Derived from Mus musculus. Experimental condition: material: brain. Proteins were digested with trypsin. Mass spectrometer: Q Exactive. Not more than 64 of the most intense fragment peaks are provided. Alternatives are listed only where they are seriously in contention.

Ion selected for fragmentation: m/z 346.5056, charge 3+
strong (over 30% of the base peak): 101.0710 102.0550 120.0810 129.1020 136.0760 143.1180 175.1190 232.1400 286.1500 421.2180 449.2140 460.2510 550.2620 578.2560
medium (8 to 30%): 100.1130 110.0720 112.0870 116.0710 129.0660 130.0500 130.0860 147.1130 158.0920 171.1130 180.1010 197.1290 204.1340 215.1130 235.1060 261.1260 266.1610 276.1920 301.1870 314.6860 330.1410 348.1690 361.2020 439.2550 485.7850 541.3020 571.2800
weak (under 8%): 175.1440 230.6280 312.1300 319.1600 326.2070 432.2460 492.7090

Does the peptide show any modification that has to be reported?
None.

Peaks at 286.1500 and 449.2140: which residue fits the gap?
Gap 163.0640: tyrosine (Y), residue mass 163.0633.

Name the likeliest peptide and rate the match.
REYEIDGR - 0.98

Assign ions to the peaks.
y1 175.1190; y2 232.1400; y4 460.2510; y4^2 230.6280; b2 286.1500; b3 449.2140; b4 578.2560; y1-NH3 158.0920; y2-NH3 215.1130; y3-NH3 330.1410; y5-H2O 571.2800; a3 421.2180; a4 550.2620; imm. E 102.0550; imm. R-NH3 112.0870; imm. Y 136.0760

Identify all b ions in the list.
b2, b3 and b4.

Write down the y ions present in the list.
y1, y2 and y4.

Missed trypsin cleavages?
The number of missed sites is 1: after R1.